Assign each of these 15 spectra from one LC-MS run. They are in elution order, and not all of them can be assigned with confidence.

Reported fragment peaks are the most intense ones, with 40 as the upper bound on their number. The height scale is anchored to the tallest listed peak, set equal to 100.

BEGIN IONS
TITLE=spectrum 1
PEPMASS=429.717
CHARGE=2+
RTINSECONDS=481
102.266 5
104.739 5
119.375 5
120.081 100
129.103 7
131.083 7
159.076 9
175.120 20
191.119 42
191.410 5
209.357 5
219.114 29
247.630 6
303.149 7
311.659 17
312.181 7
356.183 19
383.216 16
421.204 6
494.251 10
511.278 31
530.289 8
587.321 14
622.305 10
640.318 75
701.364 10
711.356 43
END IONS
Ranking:
1. FAEQAHR | 99%
Peaks accounted for: immonium F 120.081, y5+ 640.318, y6+ 711.356, a2+ 191.119, y4+ 511.278, b2+ 219.114, y1+ 175.120, y6++ 356.183, y5-H2O++ 311.659, y3+ 383.216, y4-NH3+ 494.251, y5-H2O+ 622.305, y2+ 312.181, parent-NH3++ 421.204, y4-NH3++ 247.630

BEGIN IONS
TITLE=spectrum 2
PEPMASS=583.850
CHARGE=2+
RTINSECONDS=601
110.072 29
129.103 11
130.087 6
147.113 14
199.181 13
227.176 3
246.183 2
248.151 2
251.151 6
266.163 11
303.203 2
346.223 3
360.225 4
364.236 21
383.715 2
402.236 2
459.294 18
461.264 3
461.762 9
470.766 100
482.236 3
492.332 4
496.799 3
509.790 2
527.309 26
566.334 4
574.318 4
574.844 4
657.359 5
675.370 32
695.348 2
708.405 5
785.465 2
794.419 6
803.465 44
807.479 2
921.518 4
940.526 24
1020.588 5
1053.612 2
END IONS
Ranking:
1. ILHKTDVGGVK | 99%
Peaks accounted for: y9++ 470.766, y8+ 803.465, y7+ 675.370, immonium H 110.072, y10++ 527.309, y9+ 940.526, b3+ 364.236, y5+ 459.294, y1+ 147.113, a2+ 199.181, internal HK 266.163, y1-H2O+ 129.103, y9-H2O++ 461.762, y1-NH3+ 130.087, internal LH 251.151, b10+ 1020.588, b6+ 708.405, y7-H2O+ 657.359, parent-H2O++ 574.844, y4+ 360.225, b9+ 921.518, b4+ 492.332, y6+ 574.318, b3-H2O+ 346.223, internal HKTD 482.236, b9++ 461.264, b2+ 227.176, y2+ 246.183, b7+ 807.479, y3+ 303.203, y10+ 1053.612, y8++ 402.236

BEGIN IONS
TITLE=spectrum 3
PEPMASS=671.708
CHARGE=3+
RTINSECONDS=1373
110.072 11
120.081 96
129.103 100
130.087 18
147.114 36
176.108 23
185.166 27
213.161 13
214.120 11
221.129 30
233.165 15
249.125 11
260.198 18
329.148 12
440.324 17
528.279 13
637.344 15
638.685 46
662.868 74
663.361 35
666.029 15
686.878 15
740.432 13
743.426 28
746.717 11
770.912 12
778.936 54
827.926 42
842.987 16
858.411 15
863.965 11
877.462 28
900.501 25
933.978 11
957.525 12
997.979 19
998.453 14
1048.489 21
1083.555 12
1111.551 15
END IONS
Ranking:
1. VNDKALVVTADREENVIK | 99%
Peaks accounted for: y1-H2O+ 129.103, y14++ 778.936, y17+++ 638.685, b15++ 827.926, y1+ 147.114, y13++ 743.426, b16++ 877.462, y16++ 900.501, y2+ 260.198, y1-NH3+ 130.087, y15++ 842.987, y12++ 686.878, parent-NH3+++ 666.029, y11++ 637.344, b5+ 528.279, b7+ 740.432, y17++ 957.525, b3+ 329.148, b14++ 770.912, b2+ 214.120

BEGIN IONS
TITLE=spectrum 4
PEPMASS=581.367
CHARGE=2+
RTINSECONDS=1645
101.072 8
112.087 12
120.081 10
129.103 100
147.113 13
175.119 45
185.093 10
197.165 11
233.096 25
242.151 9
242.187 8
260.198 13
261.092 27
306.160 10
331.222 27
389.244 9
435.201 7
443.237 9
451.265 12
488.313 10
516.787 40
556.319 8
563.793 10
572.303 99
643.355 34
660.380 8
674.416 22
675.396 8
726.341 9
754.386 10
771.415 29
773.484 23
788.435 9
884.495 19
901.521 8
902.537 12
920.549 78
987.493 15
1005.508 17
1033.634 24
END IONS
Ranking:
1. KIFVSVVELK | 99%
Peaks accounted for: y1-H2O+ 129.103, y8+ 920.549, y9+ 1033.634, b7+ 773.484, y2+ 260.198, y1+ 147.113, b8+ 902.537, immonium F 120.081, y3+ 389.244, b2+ 242.187

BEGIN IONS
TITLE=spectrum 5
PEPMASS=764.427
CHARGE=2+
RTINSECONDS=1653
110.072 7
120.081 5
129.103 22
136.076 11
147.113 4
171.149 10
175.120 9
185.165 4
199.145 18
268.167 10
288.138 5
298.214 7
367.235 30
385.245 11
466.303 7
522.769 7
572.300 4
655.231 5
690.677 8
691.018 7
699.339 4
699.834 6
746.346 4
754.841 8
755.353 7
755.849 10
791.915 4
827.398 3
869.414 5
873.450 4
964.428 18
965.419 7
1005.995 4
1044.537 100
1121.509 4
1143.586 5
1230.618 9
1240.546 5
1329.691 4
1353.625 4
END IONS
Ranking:
1. VVVSVPSGVTAVEER | 90%
Peaks accounted for: y10+ 1044.537, b4-H2O+ 367.235, b2+ 199.145, b4+ 385.245, a2+ 171.149, y12+ 1230.618, y1+ 175.120, b5-H2O+ 466.303, b3+ 298.214, y10++ 522.769, y11+ 1143.586, y13+ 1329.691, y11++ 572.300

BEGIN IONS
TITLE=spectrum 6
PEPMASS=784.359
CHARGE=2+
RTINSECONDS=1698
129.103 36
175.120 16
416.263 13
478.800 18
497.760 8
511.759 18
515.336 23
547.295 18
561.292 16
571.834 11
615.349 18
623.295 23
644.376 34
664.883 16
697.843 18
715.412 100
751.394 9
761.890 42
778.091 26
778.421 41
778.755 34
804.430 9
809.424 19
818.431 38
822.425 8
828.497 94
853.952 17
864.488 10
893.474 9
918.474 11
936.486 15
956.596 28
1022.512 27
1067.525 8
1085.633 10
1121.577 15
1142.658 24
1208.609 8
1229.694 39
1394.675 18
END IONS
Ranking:
1. DEQQMGLAEEVYR | 90%
Peaks accounted for: y1+ 175.120, y8+ 936.486, y8-H2O+ 918.474, y9+ 1067.525

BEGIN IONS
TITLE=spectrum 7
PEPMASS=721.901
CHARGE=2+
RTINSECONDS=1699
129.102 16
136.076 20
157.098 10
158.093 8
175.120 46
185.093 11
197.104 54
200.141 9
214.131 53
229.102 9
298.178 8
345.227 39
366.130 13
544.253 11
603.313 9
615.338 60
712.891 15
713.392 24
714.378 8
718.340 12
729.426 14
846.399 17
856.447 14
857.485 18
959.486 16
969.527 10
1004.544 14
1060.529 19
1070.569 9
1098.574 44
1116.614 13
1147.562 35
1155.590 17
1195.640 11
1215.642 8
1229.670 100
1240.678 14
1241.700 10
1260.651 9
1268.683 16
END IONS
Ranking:
1. GRPGAFQAALEGIR | 99%
Peaks accounted for: y12+ 1229.670, y12++ 615.338, b2-NH3+ 197.104, b2+ 214.131, y1+ 175.120, b11+ 1098.574, y3+ 345.227, parent-NH3++ 713.392, y8+ 857.485, b12+ 1155.590, b13+ 1268.683, parent-H2O++ 712.891, y9+ 1004.544, a13+ 1240.678, y7+ 729.426, b9+ 856.447, b10+ 969.527, y1-NH3+ 158.093, b7+ 714.378
Apparently also in the isolation window: SPLSTLQDAEVER (2+, m/z 722.87): b2+ 185.093, b3+ 298.178, y5+ 603.313, y6+ 718.340, y7+ 846.399, y8+ 959.486, y9+ 1060.529, y10+ 1147.562, y11+ 1260.651

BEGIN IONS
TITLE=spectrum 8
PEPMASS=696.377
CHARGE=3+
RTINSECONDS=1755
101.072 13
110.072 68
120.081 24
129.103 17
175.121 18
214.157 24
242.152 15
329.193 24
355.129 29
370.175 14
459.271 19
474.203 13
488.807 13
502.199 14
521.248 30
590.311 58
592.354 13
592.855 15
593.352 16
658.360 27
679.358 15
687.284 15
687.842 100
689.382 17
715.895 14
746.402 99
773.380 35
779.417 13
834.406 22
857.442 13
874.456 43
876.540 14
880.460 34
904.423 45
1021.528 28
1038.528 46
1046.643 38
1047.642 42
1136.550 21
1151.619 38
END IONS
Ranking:
1. GPERPLLLVAHMDTVEPGR | 90%
Peaks accounted for: immonium H 110.072, y8+ 904.423, b10+ iso1 1047.642, b10+ 1046.643, y7+ 773.380, y9++ 521.248, y6+ 658.360, y3+ 329.193, y1+ 175.121, b11++ iso2 593.352, b11++ iso1 592.855, b8+ 876.540, b11++ 592.354
Apparently also in the isolation window: QGADFQGVMGNIR (2+, m/z 696.84): y4+ 459.271, y5+ 590.311, y6+ 689.382, y7+ 746.402, y9+ 1021.528

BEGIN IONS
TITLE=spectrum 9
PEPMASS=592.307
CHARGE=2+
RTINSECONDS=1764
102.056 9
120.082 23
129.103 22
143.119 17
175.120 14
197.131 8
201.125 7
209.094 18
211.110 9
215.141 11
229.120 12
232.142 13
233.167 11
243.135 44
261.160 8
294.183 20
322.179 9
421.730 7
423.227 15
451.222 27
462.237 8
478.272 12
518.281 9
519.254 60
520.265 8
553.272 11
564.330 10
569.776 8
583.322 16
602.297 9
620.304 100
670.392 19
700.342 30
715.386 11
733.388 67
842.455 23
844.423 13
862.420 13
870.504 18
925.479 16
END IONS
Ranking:
1. (-17.03)-QPLELTGTEGR | 99%
Peaks accounted for: y6+ 620.304, y7+ 733.388, y5+ 519.254, internal LE 243.135, b4+ 451.222, a3+ 294.183, b2+ 209.094, a4+ 423.227, y1+ 175.120, y8-H2O+ 844.423, y2+ 232.142, internal LT 215.141, y7-H2O+ 715.386, immonium E 102.056, b3+ 322.179, y6-H2O+ 602.297, y4+ 462.237, internal LT-H2O 197.131

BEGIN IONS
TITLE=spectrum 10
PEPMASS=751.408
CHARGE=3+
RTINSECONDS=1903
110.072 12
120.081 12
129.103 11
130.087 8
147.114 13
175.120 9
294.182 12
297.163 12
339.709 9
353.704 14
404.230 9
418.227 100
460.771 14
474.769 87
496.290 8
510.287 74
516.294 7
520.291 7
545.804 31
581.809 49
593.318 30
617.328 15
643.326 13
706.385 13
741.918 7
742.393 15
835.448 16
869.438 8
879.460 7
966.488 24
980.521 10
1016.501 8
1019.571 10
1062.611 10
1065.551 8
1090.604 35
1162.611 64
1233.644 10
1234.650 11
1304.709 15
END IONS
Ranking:
1. ERLGHIELAAPVSHVWYFK | 99%
Peaks accounted for: b7++ 418.227, b8++ 474.769, b9++ 510.287, y9+ 1162.611, y9++ 581.809, b10+ 1090.604, b10++ 545.804, b5+ 593.318, y7+ 966.488, b7+ 835.448, y5+ 742.393, y10++ 617.328, b6++ 353.704, y4+ 643.326, y1+ 147.114, y2+ 294.182, b5++ 297.163, immonium H 110.072, immonium F 120.081, y1-H2O+ 129.103, y10+ iso1 1234.650, a10+ 1062.611, y10+ 1233.644, b9+ 1019.571, y8+ 1065.551, y1-NH3+ 130.087, y6+ 879.460, internal PVSHV 520.291

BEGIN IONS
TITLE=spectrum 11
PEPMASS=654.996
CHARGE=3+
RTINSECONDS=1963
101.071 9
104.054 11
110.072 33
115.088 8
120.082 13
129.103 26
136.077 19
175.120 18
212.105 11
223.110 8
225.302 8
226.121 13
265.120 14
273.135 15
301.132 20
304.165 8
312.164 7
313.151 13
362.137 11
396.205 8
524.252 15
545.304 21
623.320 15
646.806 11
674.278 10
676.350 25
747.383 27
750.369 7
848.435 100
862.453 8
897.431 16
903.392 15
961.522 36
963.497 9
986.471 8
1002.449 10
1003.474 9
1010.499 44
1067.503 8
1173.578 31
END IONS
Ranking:
1. EYSPQSPNVITAMQLER | 99%
Peaks accounted for: y7+ 848.435, y8+ 961.522, y6+ 747.383, y5+ 676.350, y4+ 545.304, immonium Y 136.077, y1+ 175.120, internal PQSPNV 623.320, b8+ 903.392, internal PQSPN 524.252, a2+ 265.120, internal PQ 226.121, internal SPQ 313.151, immonium M 104.054, b3-H2O+ 362.137, internal PN 212.105, b6-H2O+ 674.278, immonium Q 101.071, y2+ 304.165

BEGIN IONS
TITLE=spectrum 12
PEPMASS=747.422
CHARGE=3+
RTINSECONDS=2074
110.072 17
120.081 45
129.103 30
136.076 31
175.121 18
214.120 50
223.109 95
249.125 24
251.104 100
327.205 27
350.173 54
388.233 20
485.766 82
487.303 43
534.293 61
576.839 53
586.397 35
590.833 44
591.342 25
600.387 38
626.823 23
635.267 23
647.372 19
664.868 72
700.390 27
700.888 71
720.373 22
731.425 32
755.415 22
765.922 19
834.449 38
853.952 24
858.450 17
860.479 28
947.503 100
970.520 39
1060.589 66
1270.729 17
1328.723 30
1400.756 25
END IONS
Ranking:
1. VNIVVHGHNPLLSEMIVAAAR | 99%
Peaks accounted for: y9+ 947.503, b9++ 485.766, y10+ 1060.589, b10++ 534.293, b2+ 214.120, b11++ 590.833, y5+ 487.303, b9+ 970.520, y6+ 600.387, y7+ 731.425, y8+ 860.479, b3+ 327.205, b14++ 755.415, y4+ 388.233, b12++ 647.372, y1+ 175.121, y12+ 1270.729, immonium H 110.072, y16++ 858.450

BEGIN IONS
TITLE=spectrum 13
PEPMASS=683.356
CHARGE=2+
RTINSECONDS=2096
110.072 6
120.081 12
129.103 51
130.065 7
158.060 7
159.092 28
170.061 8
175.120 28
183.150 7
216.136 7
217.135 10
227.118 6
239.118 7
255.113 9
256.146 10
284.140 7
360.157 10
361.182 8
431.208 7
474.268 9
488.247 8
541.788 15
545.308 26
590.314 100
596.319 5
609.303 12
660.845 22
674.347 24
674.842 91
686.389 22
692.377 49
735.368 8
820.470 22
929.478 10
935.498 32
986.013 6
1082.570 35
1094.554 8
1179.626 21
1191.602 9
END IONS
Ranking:
1. WPFDKFALADR | 99%
Peaks accounted for: y10++ 590.314, parent-NH3++ 674.842, y6+ 692.377, y9+ 1082.570, y8+ 935.498, immonium W 159.092, y1+ 175.120, y5+ 545.308, parent-H2O++ 674.347, y7+ 820.470, y10+ 1179.626, y9++ 541.788, immonium F 120.081, internal PFD 360.157, a2+ 256.146, y4+ 474.268, b10+ 1191.602, y3+ 361.182, b2+ 284.140, b3+ 431.208

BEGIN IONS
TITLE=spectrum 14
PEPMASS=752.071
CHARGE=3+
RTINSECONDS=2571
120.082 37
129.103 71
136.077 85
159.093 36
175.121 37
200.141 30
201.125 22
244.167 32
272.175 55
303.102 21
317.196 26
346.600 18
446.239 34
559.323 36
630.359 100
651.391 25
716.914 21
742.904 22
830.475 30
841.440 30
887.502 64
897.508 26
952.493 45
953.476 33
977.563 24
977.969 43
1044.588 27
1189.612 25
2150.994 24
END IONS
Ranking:
1. LGPGQVVWDIGSGTGSIAIEAAR | 90%
Peaks accounted for: y6+ 630.359, y9+ 887.502, b9+ 952.493, y1+ 175.121, immonium W 159.093, y5+ 559.323, y4+ 446.239, y8+ 830.475, y3+ 317.196, b7+ 651.391, y13+ 1189.612, internal SI 201.125

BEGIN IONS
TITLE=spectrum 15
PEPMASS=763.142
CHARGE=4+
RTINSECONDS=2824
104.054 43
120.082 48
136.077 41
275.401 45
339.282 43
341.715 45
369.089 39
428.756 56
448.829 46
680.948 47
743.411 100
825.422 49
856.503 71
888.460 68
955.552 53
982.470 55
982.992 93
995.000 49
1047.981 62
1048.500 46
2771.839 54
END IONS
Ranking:
1. M(+15.99)TKPLVGIVMGSDSDLPVMKEAVDMLEK | 60%
2. something unlisted | 40%
Peaks accounted for: b7+ 743.411, b8+ 856.503, y19++ 1047.981, b8++ 428.756, y18++ 982.470, b9+ 955.552, immonium M 104.054

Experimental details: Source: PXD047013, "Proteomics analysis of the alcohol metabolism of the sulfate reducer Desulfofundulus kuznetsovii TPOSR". This sample is of Desulfofundulus sp. TPOSR origin. Sample details: strain: TPOSR (DSM 110707); genome: GCF_011393055.1; material: cells; treatment: lactate (20 mM) as electron donor; time: mid-exponential phase. The digesting enzyme was trypsin. Recorded with HCD fragmentation (instrument: Orbitrap Exploris 480).